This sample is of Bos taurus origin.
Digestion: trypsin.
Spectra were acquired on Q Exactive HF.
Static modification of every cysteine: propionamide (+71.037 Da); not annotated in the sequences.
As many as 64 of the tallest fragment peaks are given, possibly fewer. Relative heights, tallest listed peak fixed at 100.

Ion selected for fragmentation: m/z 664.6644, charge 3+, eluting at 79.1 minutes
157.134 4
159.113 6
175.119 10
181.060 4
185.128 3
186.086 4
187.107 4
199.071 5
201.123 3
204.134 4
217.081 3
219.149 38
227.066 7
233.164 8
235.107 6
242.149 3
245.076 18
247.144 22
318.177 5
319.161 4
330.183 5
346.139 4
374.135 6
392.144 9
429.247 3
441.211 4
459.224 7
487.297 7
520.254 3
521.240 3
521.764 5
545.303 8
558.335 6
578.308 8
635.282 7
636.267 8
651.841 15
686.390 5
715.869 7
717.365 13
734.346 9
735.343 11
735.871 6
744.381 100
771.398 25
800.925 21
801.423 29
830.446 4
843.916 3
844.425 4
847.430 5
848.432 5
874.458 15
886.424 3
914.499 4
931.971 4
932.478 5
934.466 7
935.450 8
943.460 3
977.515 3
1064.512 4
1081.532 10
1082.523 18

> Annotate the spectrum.
m/z 744.38: y12++
m/z 801.42: y13++ iso1
m/z 771.40: y6+
m/z 800.93: y13++
m/z 245.08: b2+
m/z 651.84: y10++
m/z 874.46: y14++
m/z 175.12: y1+
m/z 392.14: b3+
m/z 545.30: y4+
m/z 578.31: y9++
m/z 715.87: y11++
m/z 227.07: b2-H2O+
m/z 735.87: y12-NH3++
m/z 374.14: b3-H2O+
m/z 521.76: y8++
m/z 932.48: y15++ iso1
m/z 186.09: internal GQ
m/z 931.97: y15++
m/z 886.42: y7+
m/z 217.08: a2+
m/z 242.15: internal LQ

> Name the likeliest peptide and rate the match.
#1 EDFIGQFLRDPELQER (prob. 99%)

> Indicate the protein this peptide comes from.
Acyl-coenzyme A thioesterase 8 (ACOT8, F6RWU6), residues 153 to 168.

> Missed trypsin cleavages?
Uncut after R9; total 1.

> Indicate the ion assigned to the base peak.
The ion y12++ accounts for m/z 744.381: the last 12 residues (GQFLRDPELQER), charge 2+.